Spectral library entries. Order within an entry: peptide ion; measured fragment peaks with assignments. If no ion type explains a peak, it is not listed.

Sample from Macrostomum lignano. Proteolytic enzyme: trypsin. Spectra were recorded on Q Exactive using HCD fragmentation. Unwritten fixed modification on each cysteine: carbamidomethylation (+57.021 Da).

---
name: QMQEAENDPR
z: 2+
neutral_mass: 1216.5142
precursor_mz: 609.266
mzs: [101.072, 112.087, 158.092, 175.119, 201.087, 232.112, 240.098, 242.096, 243.080, 254.161, 255.145, 258.109, 260.107, 272.172, 329.146, 370.154, 371.139, 388.165, 499.197, 500.180, 501.243, 630.284, 701.322, 830.365, 928.348, 941.398, 958.421]
intensities: [9, 1, 1, 11, 2, 5, 1, 5, 5, 2, 4, 5, 5, 100, 1, 3, 9, 2, 3, 3, 2, 3, 7, 6, 8, 2, 4]
annotation: ["a1", "imm R-NH3", "y1-NH3", "y1", "int EA", "a2", "int QE-H2O", "b2-H2O", "b2-NH3", "y2-H2O", "y2-NH3", "int QE", "b2", "y2", "int QEA", "b3-H2O", "b3-NH3", "b3", "b4-H2O", "b4-NH3", "y4", "y5", "y6", "y7", "b8-H2O", "y8-NH3", "y8"]
Probability correct: 0.99

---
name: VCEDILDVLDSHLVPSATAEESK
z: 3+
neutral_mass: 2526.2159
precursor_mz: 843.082
mzs: [102.055, 110.072, 129.103, 130.086, 133.043, 147.113, 201.124, 216.134, 225.098, 229.119, 232.112, 234.145, 245.077, 260.107, 262.086, 290.080, 328.187, 338.182, 342.203, 345.177, 358.161, 363.187, 389.149, 405.108, 437.250, 453.208, 457.229, 492.229, 504.176, 518.193, 563.268, 589.264, 617.260, 664.314, 899.447, 919.438, 955.991, 1018.508, 1070.042, 1131.593, 1134.565]
intensities: [8, 11, 13, 5, 17, 9, 8, 5, 5, 10, 25, 24, 10, 67, 11, 21, 6, 8, 7, 7, 10, 9, 10, 47, 5, 5, 8, 8, 21, 12, 8, 6, 7, 8, 10, 100, 17, 28, 7, 14, 9]
annotation: ["imm E", "imm H", "y1-H2O", "y1-NH3", "imm C(cam)", "y1", "int DI-CO", "y2-H2O", "int SH", "int DI", "a2", "y2", "int ED", "b2", "int CE-CO", "int CE", "int LDV", "int SHL", "int DIL", "y3-H2O", "int EDI", "y3", "b3", "int CED", "int SHLV", "int LDSH", "int DILD", "y4", "b4", "int CEDI", "y5", "a5", "b5", "y6", "y17^2+", "y9", "y18^2+", "y10", "y20^2+", "y11", "y21^2+"]
Probability correct: 0.99